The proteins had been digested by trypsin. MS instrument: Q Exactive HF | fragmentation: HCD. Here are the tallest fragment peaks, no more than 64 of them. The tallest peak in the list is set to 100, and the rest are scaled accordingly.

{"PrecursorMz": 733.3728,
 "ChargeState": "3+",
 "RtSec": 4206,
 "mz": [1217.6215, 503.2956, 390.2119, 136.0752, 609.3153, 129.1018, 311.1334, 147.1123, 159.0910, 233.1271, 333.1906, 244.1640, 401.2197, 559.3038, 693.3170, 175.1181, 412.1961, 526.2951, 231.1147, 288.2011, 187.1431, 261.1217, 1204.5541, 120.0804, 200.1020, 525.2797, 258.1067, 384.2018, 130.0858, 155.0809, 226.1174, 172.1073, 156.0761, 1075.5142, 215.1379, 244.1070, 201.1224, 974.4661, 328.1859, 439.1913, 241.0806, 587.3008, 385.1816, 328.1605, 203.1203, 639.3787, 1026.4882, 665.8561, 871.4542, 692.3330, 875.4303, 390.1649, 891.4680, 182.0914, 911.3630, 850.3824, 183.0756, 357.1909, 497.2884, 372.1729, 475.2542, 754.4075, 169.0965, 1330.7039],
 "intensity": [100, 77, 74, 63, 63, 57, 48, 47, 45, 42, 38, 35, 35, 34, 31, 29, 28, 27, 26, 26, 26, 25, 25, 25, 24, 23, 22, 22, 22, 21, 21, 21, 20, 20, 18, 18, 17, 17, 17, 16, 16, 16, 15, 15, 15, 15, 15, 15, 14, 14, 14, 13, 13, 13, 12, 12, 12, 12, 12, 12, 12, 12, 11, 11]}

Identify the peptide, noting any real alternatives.
QAQEPAGWLPGATHDLPNAPK - 0.90

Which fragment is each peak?
| m/z | ion |
|---|---|
| 129.1018 | y1-H2O |
| 130.0858 | y1-NH3 |
| 147.1123 | y1 |
| 159.0910 | W immonium |
| 172.1073 | a2 |
| 182.0914 | b2-H2O |
| 183.0756 | b2-NH3 |
| 200.1020 | b2 |
| 226.1174 | internal PAG |
| 244.1640 | y2 |
| 311.1334 | b3-NH3 |
| 328.1605 | b3 |
| 357.1909 | internal GWL |
| 412.1961 | internal PAGW |
| 439.1913 | b4-H2O |
| 525.2797 | internal PAGWL |
| 526.2951 | y5 |
| 609.3153 | y12^2+ |
| 639.3787 | y6 |
| 665.8561 | y13^2+ |
| 754.4075 | y7 |
| 850.3824 | b8-H2O |
| 871.4542 | y17^2+ |
| 891.4680 | y8 |
| 1026.4882 | b20^2+ |
| 1217.6215 | y12 |
| 1330.7039 | y13 |

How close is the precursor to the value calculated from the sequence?
Taking 733.3711 as the calculated m/z, the error equals +2.3 ppm.

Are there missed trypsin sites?
Count: 0.

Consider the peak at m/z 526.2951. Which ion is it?
The ion at m/z 526.2951 is y5, corresponding to the last 5 residues (PNAPK), charge 1+.